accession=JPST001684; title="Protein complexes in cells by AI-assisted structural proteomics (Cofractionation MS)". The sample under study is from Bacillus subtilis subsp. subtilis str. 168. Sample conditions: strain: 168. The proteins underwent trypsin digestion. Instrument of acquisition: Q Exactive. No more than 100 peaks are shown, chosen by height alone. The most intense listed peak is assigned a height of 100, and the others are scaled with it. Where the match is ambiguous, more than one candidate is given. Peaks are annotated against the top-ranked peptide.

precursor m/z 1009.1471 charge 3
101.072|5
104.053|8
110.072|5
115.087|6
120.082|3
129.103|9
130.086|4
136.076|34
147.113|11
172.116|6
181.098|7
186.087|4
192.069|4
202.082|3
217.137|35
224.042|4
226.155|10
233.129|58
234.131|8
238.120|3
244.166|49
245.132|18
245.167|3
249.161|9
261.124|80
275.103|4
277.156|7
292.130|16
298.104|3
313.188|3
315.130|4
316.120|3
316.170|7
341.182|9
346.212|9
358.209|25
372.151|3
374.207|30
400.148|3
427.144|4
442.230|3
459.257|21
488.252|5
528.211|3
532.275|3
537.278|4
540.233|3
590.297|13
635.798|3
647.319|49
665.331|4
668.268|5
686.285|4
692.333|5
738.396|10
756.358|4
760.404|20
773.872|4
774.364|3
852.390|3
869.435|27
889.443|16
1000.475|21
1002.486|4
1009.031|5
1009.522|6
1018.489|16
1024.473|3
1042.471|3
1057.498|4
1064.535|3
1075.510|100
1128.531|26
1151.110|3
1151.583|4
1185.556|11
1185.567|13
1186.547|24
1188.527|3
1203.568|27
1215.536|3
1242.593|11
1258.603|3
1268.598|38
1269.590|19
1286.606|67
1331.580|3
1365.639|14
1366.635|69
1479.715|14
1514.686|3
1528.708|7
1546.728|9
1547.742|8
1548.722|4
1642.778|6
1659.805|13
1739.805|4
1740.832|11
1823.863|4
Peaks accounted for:
y1 147.113
y2 244.166
y3 358.209
y4 459.257
y5 590.297
y6 647.319
y7 760.404
y8 889.443
y9 1018.489
y10 1075.510
y11 1203.568
y12 1366.635
y13 1479.715
y14 1642.778
b2 245.132
b3 316.170
b5 488.252
b7 738.396
b8 869.435
b9 1000.475
b10 1128.531
b11 1185.556
b12 1286.606
b13^2+ 692.333
b14 1546.728
b14^2+ 773.872
b15 1659.805
y1-H2O 129.103
y1-NH3 130.086
y2-H2O 226.155
y3-NH3 341.182
y4-NH3 442.230
y10-H2O 1057.498
y11-NH3 1186.547
y16-NH3 1823.863
b12-H2O 1268.598
b13-H2O 1365.639
b14-H2O 1528.708
a2 217.137
a12 1258.603
int(QG) 186.087
int(PY-CO) 233.129
int(YI-CO) 249.161
int(PY) 261.124
int(YI) 277.156
int(YQ) 292.130
int(QGE) 315.130
int(PYI) 374.207
int(HMM) 400.148
int(PYIYQ) 665.331
imm Q 101.072
imm M 104.053
imm H 110.072
imm Y 136.076
int(PY-CO) M+1 234.131
y2 M+1 245.167
b12-H2O M+1 1269.590
b14 M+1 1547.742
Peptide call: MLATAIHMMQGTPYIYQGEELGMTNPK
Posterior probability: 99%
Matched intensity: 86% | Cleavages seen: 23 of 26 | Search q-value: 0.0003 | From protein: Trehalose-6-phosphate hydrolase (treA, P39795) | Protein positions: 350-376 | Protein's organism: Bacillus subtilis | Measured neutral mass: 3024.419 Da | Stretches of unproven order: M1-L2, T4-A5, I6-H7